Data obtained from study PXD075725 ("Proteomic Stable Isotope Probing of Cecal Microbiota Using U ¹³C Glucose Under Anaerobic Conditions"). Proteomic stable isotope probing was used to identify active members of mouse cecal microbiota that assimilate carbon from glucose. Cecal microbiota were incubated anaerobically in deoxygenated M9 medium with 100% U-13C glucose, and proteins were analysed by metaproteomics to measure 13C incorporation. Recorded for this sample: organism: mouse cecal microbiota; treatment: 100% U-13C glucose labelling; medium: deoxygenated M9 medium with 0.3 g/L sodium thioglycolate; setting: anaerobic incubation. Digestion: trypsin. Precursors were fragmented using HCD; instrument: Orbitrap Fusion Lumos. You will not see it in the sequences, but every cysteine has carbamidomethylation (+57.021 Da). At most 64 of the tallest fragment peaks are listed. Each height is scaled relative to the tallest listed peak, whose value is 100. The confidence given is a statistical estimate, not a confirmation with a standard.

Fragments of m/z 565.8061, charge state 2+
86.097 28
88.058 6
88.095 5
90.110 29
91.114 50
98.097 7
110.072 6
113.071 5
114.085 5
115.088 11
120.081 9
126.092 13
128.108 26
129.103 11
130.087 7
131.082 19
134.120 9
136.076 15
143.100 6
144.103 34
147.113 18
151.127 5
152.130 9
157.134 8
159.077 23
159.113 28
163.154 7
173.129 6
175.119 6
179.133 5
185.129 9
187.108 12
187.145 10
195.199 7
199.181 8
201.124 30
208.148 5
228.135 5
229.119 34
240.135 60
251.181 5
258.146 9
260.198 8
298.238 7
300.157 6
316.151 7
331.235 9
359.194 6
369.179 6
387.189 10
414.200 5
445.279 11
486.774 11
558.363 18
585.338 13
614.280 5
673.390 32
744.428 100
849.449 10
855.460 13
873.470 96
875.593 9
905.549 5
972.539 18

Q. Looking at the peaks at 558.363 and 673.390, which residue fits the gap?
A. The interval measures 115.027 and matches aspartate (D), residue mass 115.027.

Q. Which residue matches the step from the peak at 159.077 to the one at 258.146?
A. Between the peaks lies a gap of 99.069, matching valine (V), for which the residue mass is 99.068.

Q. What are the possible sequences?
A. ASVEADLNALK [99%]

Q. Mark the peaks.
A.
147.113  y(1)
260.198  y(2)
331.235  y(3)
445.279  y(4)
558.363  y(5)
673.390  y(6)
744.428  y(7)
873.470  y(8)
972.539  y(9)
486.774  y(9)^2
159.077  b(2)
258.146  b(3)
387.189  b(4)
129.103  y(1)-H2O
130.087  y(1)-NH3
855.460  y(8)-H2O
240.135  b(3)-H2O
369.179  b(4)-H2O
131.082  a(2)
359.194  a(4)
157.134  int. AL-CO
159.113  int. SV-CO
185.129  int. AL
187.108  int. SV
201.124  int. VE-CO
228.135  int. LN
229.119  int. VE
300.157  int. VEA
316.151  int. SVE
414.200  int. ADLN
86.097  imm. L/I

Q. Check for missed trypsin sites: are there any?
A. No missed cleavages.

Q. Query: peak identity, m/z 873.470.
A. The signal at m/z 873.470 corresponds to y(8), namely the last 8 residues (EADLNALK), charge 1+.

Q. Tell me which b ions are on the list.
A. b2, b3 and b4.